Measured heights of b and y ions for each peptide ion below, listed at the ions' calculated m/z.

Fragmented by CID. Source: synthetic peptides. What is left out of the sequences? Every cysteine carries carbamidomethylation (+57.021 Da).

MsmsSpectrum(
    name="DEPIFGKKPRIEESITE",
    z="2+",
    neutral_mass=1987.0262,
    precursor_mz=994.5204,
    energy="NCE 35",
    peaks=[
    (872.486,100,"y15 2+"),
    (937.007,77,"y16 2+"),
    (1073.547,55,"y9"),
    (870.470,36,"b15 2+"),
    (1201.642,32,"y10"),
    (1386.759,26,"y12"),
    (920.994,24,"b16 2+"),
    (976.495,19,"y8"),
    (767.417,13,"y13 2+"),
    (915.493,13,"b8"),
    (1533.827,10,"y13"),
    (770.412,8,"b13 2+"),
    (813.928,8,"b14 2+"),
    (1329.737,6,"y11"),
    (602.282,5,"b5"),
    (693.883,5,"y12 2+"),
    (455.214,4,"b4"),
    (659.304,3,"b6"),
    (705.891,3,"b12 2+"),
    (1410.774,3,"b12"),
    (342.130,2,"b3"),
    (787.398,2,"b7"),
    (823.959,2,"y14 2+"),
    (1168.647,2,"b10"),
    (1281.731,2,"b11"),
    (641.369,1,"b11 2+"),
    (1539.817,1,"b13"),
    (1646.911,1,"y14")
]
)

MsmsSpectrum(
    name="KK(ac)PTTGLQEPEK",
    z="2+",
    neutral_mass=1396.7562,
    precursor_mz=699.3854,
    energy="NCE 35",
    peaks=[
    (1099.563,100,"y10"),
    (635.338,44,"y11 2+"),
    (299.208,17,"b2"),
    (1025.563,12,"b9"),
    (373.208,8,"y3"),
    (1269.668,6,"y11"),
    (626.333,4,"b11 2+"),
    (800.415,4,"y7"),
    (901.463,4,"y8"),
    (1002.510,3,"y9"),
    (1251.658,3,"b11"),
    (550.285,2,"y10 2+"),
    (768.461,2,"b7"),
    (896.520,2,"b8"),
    (502.251,1,"y4"),
    (598.356,1,"b5"),
    (630.309,1,"y5")
]
)

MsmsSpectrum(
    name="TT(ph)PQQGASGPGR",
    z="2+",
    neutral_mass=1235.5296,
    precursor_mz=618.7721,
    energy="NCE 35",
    peaks=[
    (477.741,100,"y10 2+"),
    (601.305,26,"y7"),
    (954.475,18,"y10"),
    (473.247,12,"y5"),
    (386.215,9,"y4"),
    (729.364,9,"y8"),
    (283.069,6,"b2"),
    (232.140,4,"y2"),
    (329.193,4,"y3"),
    (508.180,3,"b4"),
    (544.284,3,"y6"),
    (636.239,3,"b5"),
    (568.248,2,"y11 2+"),
    (1005.404,2,"b10"),
    (429.215,1,"y9 2+"),
    (851.329,1,"b8"),
    (857.422,1,"y9"),
    (908.351,1,"b9"),
    (1062.425,1,"b11")
]
)

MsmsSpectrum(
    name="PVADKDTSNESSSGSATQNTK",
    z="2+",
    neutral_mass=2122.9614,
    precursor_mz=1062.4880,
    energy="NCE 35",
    peaks=[
    (871.395,100,"y17 2+"),
    (1498.662,89,"y15"),
    (980.464,78,"y10"),
    (1397.614,70,"y14"),
    (893.432,67,"y9"),
    (1613.688,66,"y16"),
    (964.427,61,"y19 2+"),
    (591.310,53,"y5"),
    (1196.539,49,"y12"),
    (806.400,38,"y8"),
    (928.437,38,"b9"),
    (1310.582,37,"y13"),
    (938.911,31,"b19 2+"),
    (1013.962,30,"y20 2+"),
    (1318.576,29,"b13"),
    (1533.666,28,"b16"),
    (1634.714,28,"b17"),
    (1144.512,27,"b11"),
    (383.193,26,"b4"),
    (626.314,24,"b6"),
    (511.287,22,"b5"),
    (749.379,22,"y7"),
    (1067.496,22,"y11"),
    (1462.629,21,"b15"),
    (662.347,19,"y6"),
    (1741.783,19,"y17"),
    (1231.544,17,"b12"),
    (490.262,16,"y4"),
    (814.394,12,"b8"),
    (362.203,11,"y3"),
    (727.362,11,"b7"),
    (1762.773,11,"b18"),
    (1876.816,11,"b19"),
    (989.435,10,"b20 2+"),
    (1375.597,8,"b14"),
    (529.243,7,"b10 2+"),
    (731.818,4,"b15 2+"),
    (807.348,4,"y16 2+"),
    (655.795,3,"y13 2+"),
    (881.890,3,"b18 2+"),
    (1856.810,3,"y18"),
    (1927.848,3,"y19"),
    (490.736,2,"y10 2+"),
    (688.302,2,"b14 2+"),
    (1057.480,2,"b10")
]
)

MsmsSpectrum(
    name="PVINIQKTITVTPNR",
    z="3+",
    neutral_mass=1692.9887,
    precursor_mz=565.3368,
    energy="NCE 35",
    peaks=[
    (749.441,100,"y13 2+"),
    (687.378,85,"y6"),
    (487.262,47,"y4"),
    (586.331,31,"y5"),
    (537.340,27,"b5"),
    (386.215,24,"y3"),
    (447.774,19,"b8 2+"),
    (504.316,19,"b9 2+"),
    (665.398,18,"b6"),
    (692.899,18,"y12 2+"),
    (798.975,14,"y14 2+"),
    (793.493,13,"b7"),
    (800.462,11,"y7"),
    (197.128,10,"b2"),
    (635.878,10,"y11 2+"),
    (894.541,9,"b8"),
    (554.840,7,"b10 2+"),
    (604.374,7,"b11 2+"),
    (901.510,7,"y8"),
    (424.255,6,"b4"),
    (310.213,5,"b3"),
    (344.193,5,"y6 2+"),
    (515.306,5,"y9 2+"),
    (579.336,5,"y10 2+"),
    (654.898,5,"b12 2+"),
    (1007.625,5,"b9"),
    (397.250,3,"b7 2+"),
    (175.119,2,"y1"),
    (400.735,2,"y7 2+"),
    (451.259,2,"y8 2+"),
    (703.424,2,"b13 2+"),
    (760.446,2,"b14 2+"),
    (1108.672,1,"b10")
]
)

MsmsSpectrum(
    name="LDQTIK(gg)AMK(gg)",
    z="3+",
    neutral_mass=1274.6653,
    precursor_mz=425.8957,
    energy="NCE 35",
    peaks=[
    (407.227,100,"b6 2+"),
    (353.189,11,"y4 2+"),
    (261.156,10,"y1"),
    (392.196,9,"y2"),
    (581.798,8,"y8 2+"),
    (463.233,7,"y3"),
    (571.309,6,"b5"),
    (409.731,5,"y5 2+"),
    (524.284,4,"y7 2+"),
    (458.225,3,"b4"),
    (508.266,3,"b8 2+"),
    (229.118,2,"b2"),
    (357.177,2,"b3"),
    (460.255,2,"y6 2+"),
    (705.371,2,"y4"),
    (442.745,1,"b7 2+")
]
)

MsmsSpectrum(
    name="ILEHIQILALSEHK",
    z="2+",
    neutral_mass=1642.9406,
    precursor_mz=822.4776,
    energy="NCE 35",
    peaks=[
    (1038.594,100,"y9"),
    (644.872,91,"y11 2+"),
    (606.361,69,"b5"),
    (709.394,59,"y12 2+"),
    (749.425,50,"b13 2+"),
    (1151.678,50,"y10"),
    (684.367,47,"y6"),
    (797.452,47,"y7"),
    (1031.625,47,"b9"),
    (1144.709,44,"b10"),
    (847.504,41,"b7"),
    (493.277,38,"b4"),
    (500.246,38,"y4"),
    (734.420,34,"b6"),
    (910.536,34,"y8"),
    (960.588,34,"b8"),
    (765.936,28,"y13 2+"),
    (613.330,25,"y5"),
    (1288.737,16,"y11"),
    (284.172,12,"y2"),
    (1360.783,12,"b12"),
    (1417.780,12,"y12"),
    (1231.741,9,"b11"),
    (413.214,6,"y3"),
    (572.858,6,"b10 2+"),
    (1497.842,6,"b13"),
    (576.343,3,"y10 2+")
]
)

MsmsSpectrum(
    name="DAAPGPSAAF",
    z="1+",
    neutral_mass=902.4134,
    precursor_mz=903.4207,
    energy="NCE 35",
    peaks=[
    (646.320,100,"y7"),
    (738.342,13,"b9"),
    (717.357,12,"y8"),
    (667.305,5,"b8"),
    (492.245,3,"y5"),
    (596.267,2,"b7")
]
)

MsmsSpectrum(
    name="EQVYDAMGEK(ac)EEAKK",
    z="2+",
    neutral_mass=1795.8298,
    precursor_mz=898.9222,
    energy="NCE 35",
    peaks=[
    (960.500,100,"y8"),
    (1162.577,78,"y10"),
    (1277.604,56,"y11"),
    (1091.540,43,"y9"),
    (770.372,42,"y13 2+"),
    (834.401,41,"y14 2+"),
    (1440.667,40,"y12"),
    (774.436,37,"y6"),
    (581.792,35,"y10 2+"),
    (720.837,28,"y12 2+"),
    (639.306,24,"y11 2+"),
    (357.177,15,"b3"),
    (837.345,15,"b7"),
    (604.330,14,"y5"),
    (1539.736,13,"y13"),
    (706.304,10,"b6"),
    (475.287,9,"y4"),
    (597.261,9,"b10 2+"),
    (346.245,8,"y3"),
    (480.753,8,"y8 2+"),
    (825.869,8,"b14 2+"),
    (1322.557,8,"b11"),
    (1522.637,8,"b13"),
    (726.303,7,"b12 2+"),
    (635.267,6,"b5"),
    (1023.409,6,"b9"),
    (1451.599,6,"b12"),
    (1650.732,6,"b14"),
    (520.240,4,"b4"),
    (546.274,3,"y9 2+"),
    (903.478,3,"y7"),
    (1193.514,3,"b10"),
    (275.208,2,"y2"),
    (452.243,2,"y7 2+")
]
)

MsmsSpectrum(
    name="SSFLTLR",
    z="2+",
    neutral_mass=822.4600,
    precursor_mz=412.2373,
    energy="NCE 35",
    peaks=[
    (649.403,100,"y5"),
    (502.335,64,"y4"),
    (389.251,54,"y3"),
    (175.119,31,"y1"),
    (322.140,20,"b3"),
    (435.224,20,"b4"),
    (288.203,11,"y2"),
    (536.271,4,"b5"),
    (368.721,3,"y6 2+"),
    (736.435,1,"y6")
]
)

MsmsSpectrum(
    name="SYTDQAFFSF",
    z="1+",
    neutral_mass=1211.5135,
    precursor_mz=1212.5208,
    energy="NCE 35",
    peaks=[
    (960.410,100,"b8"),
    (1047.442,74,"b9"),
    (813.341,46,"b7"),
    (666.273,22,"b6"),
    (962.425,11,"y8"),
    (746.351,7,"y6"),
    (595.236,6,"b5"),
    (618.292,4,"y5"),
    (547.255,3,"y4"),
    (861.378,3,"y7"),
    (467.177,2,"b4")
]
)

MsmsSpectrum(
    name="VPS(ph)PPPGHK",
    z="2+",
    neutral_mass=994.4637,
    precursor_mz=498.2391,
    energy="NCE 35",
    peaks=[
    (448.705,100,"y8 2+"),
    (632.352,27,"y6"),
    (400.179,22,"y7 2+"),
    (364.127,18,"b3"),
    (197.128,4,"b2"),
    (799.350,4,"y7"),
    (316.679,3,"y6 2+"),
    (425.186,3,"b8 2+"),
    (438.246,3,"y4"),
    (535.299,2,"y5"),
    (849.365,2,"b8"),
    (341.193,1,"y3")
]
)

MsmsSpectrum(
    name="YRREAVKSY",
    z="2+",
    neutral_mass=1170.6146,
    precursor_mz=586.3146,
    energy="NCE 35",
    peaks=[
    (504.783,100,"y8 2+"),
    (452.262,61,"b7 2+"),
    (496.277,15,"y4"),
    (397.208,12,"y3"),
    (476.273,11,"b3"),
    (567.314,7,"y5"),
    (269.113,6,"y2"),
    (303.161,5,"b4 2+"),
    (852.457,5,"y7"),
    (320.172,3,"b2"),
    (338.680,3,"b5 2+"),
    (388.214,3,"b6 2+"),
    (775.421,3,"b6"),
    (676.353,2,"b5"),
    (696.356,2,"y6"),
    (182.081,1,"y1")
]
)

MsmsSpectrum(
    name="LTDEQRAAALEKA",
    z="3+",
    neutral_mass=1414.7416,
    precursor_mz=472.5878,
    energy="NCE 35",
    peaks=[
    (601.312,100,"y11 2+"),
    (602.351,93,"y6"),
    (651.836,44,"y12 2+"),
    (543.799,15,"y10 2+"),
    (443.225,14,"b8 2+"),
    (215.139,11,"b2"),
    (531.314,11,"y5"),
    (460.277,8,"y4"),
    (479.277,8,"y9 2+"),
    (663.854,6,"b12 2+"),
    (407.706,5,"b7 2+"),
    (415.248,5,"y8 2+"),
    (459.209,5,"b4"),
    (599.807,5,"b11 2+"),
    (673.388,5,"y7"),
    (347.193,3,"y3"),
    (218.150,2,"y2"),
    (330.166,2,"b3"),
    (372.188,2,"b6 2+"),
    (535.285,2,"b10 2+"),
    (587.267,2,"b5"),
    (743.368,2,"b6")
]
)